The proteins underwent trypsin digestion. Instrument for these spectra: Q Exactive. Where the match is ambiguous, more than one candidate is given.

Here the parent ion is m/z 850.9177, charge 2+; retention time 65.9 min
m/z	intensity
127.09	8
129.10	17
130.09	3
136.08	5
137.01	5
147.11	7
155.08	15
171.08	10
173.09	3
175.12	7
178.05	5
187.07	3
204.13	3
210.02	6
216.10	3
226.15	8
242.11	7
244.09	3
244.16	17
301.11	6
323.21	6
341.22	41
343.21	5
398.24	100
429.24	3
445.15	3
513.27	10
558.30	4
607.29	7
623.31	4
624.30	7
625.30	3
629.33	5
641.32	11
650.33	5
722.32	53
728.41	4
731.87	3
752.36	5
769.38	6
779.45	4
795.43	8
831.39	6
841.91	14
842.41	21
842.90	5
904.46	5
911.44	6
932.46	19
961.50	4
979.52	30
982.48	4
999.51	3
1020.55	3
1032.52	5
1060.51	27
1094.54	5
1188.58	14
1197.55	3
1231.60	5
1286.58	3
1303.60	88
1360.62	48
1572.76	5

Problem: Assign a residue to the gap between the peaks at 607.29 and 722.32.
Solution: A residue mass of 115.03, that of aspartate (D), matches the observed gap of 115.03.

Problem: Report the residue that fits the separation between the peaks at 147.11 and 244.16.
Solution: Gap 97.05: proline (P), residue mass 97.05.

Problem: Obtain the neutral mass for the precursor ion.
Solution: That works out to 1699.821 Da: (m/z − 1.00728) × 2.

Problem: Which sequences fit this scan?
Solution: (-17.03)-QQGPGRDPLQQDGPPK
ID confidence: 99%

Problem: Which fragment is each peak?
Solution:
147.11 y1
244.16 y2
341.22 y3
398.24 y4
513.27 y5
641.32 y6
769.38 y7
979.52 y9
1094.54 y10
607.29 b6
722.32 b7
932.46 b9
1060.51 b10
1188.58 b11
1303.60 b12
1360.62 b13
129.10 y1-H2O
130.09 y1-NH3
226.15 y2-H2O
323.21 y3-H2O
624.30 y6-NH3
752.36 y7-NH3
961.50 y9-H2O
1286.58 b12-NH3
904.46 a9
1032.52 a10
841.91 parent-H2O^2
127.09 int GP-CO
155.08 int GP
216.10 int QD-CO
244.09 int QD
301.11 int QDG
842.41 parent-H2O^2 13C